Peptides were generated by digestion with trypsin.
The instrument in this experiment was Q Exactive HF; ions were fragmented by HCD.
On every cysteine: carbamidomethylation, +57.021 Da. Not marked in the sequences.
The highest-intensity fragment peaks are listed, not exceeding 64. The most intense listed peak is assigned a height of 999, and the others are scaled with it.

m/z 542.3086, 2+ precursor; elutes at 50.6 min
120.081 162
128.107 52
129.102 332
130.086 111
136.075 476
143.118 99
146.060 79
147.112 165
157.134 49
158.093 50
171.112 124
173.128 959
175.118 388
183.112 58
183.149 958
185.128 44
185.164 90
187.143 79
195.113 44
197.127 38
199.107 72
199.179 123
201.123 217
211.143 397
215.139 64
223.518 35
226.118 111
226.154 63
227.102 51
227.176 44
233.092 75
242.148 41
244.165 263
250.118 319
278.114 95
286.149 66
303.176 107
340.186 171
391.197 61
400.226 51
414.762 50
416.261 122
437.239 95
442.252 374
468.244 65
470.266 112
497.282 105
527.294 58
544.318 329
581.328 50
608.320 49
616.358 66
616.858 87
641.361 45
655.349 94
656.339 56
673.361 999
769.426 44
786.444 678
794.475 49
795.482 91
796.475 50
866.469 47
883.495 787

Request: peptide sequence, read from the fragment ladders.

The precursor is at m/z 542.3086, its charge is 2+, and its neutral mass is 1082.603 Da.

y ladder, starting at 19.018 for water plus a proton, read from the C-terminus:
y1 175.118: +156.100 = R
y2 303.176: +128.058 = Q
y3 416.261: +113.085 = L/I
y4 544.318: +128.057 = Q
y5 673.361: +129.043 = E
y6 786.444: +113.083 = L/I
y7 883.495: +97.051 = P
The gap from the last y ion to the whole peptide (MH+) is 200.11, which corresponds to perhaps L/I + S, or T + V (order unknown)

From these steps alone: [200.11]PLEQLQR. Each L may be isoleucine.

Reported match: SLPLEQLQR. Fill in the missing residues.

200.11 = SL (calculated 200.116)
The peptide's calculated mass is 1082.608 Da.

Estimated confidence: 99%
Peaks accounted for: y1-NH3 at 158.093; a2 at 173.128; y1 at 175.118; b2-H2O at 183.112; LP-CO internal at 183.149; b2 at 201.123; LP internal at 211.143; QL internal at 242.148; y2-NH3 at 286.149; y2 at 303.176; PLE internal at 340.186; y3 at 416.261; y7²⁺ at 442.252; PLEQ internal at 468.244; y4-NH3 at 527.294; y4 at 544.318; PLEQL internal at 581.328; y5-H2O at 655.349; y5-NH3 at 656.339; y5 at 673.361; y6 at 786.444; y7-NH3 at 866.469; y7 at 883.495